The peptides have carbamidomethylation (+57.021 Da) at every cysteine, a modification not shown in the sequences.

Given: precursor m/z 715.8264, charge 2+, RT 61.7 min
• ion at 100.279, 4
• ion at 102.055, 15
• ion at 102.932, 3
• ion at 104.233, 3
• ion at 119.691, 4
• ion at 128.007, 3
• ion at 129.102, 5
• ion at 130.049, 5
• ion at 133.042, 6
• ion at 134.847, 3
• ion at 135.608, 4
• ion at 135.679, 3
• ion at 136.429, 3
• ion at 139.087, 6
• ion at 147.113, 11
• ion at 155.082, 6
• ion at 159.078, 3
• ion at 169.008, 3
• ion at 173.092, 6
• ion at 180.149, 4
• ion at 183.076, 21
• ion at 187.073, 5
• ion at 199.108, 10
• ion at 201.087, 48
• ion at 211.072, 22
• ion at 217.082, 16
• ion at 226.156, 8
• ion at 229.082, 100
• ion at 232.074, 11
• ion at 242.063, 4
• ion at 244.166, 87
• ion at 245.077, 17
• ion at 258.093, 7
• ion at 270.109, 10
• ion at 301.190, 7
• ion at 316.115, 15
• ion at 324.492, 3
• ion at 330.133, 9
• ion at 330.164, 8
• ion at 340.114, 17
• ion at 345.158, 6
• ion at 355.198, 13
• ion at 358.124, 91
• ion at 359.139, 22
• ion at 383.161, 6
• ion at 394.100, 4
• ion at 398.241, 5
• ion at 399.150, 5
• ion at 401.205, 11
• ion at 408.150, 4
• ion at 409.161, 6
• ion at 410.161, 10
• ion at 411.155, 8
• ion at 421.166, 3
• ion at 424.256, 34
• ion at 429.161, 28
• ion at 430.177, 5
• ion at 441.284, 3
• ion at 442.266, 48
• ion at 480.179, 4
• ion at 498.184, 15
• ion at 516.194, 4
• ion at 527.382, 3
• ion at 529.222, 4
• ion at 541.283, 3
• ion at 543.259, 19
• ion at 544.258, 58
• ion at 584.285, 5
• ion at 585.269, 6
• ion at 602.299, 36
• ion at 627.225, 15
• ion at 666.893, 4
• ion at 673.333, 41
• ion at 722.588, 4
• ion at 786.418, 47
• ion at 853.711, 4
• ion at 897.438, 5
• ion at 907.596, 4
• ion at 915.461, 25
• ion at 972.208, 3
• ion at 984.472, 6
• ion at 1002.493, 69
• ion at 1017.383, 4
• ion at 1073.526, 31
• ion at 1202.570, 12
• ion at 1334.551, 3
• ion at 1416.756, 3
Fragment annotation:
mz,ion
102.055,immonium E
129.102,y1-18
133.042,immonium C(cam)
147.113,y1
159.078,int(AS)
199.108,int(PT)
201.087,a2
211.072,b2-18
217.082,int(SE)
226.156,y2-18
229.082,b2
232.074,int(AC)
244.166,y2
245.077,int(DE)
258.093,int(CP)
316.115,int(DEA)
330.133,a3
330.164,int(SEL)
340.114,b3-18
345.158,int(LAC)
358.124,b3
359.139,int(CPT)
401.205,int(ASEL)
411.155,b4-18
424.256,y4-18
429.161,b4
430.177,int(ACPT)
442.266,y4
498.184,b5-18
516.194,b5
584.285,y5-18
585.269,y5-17
602.299,y5
627.225,b6-18
673.333,y6
786.418,y7
915.461,y8
1002.493,y9
1073.526,y10
1202.570,y11
Ranking:
#1 [Acetyl]-ADEASELACPTPK 99%
Mods: acetylation on the N-terminus
Backbone bonds with an ion: 10 of 12
From protein: Fatty acid synthase (FASN, P49327)
Order taken from the database: A1-D2, P10-T11

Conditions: Sample origin: Homo sapiens. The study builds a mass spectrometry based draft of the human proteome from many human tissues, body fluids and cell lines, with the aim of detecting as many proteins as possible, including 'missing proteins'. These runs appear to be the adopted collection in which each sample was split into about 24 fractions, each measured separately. Proteins were digested with trypsin. Tandem mass spectra were obtained by HCD.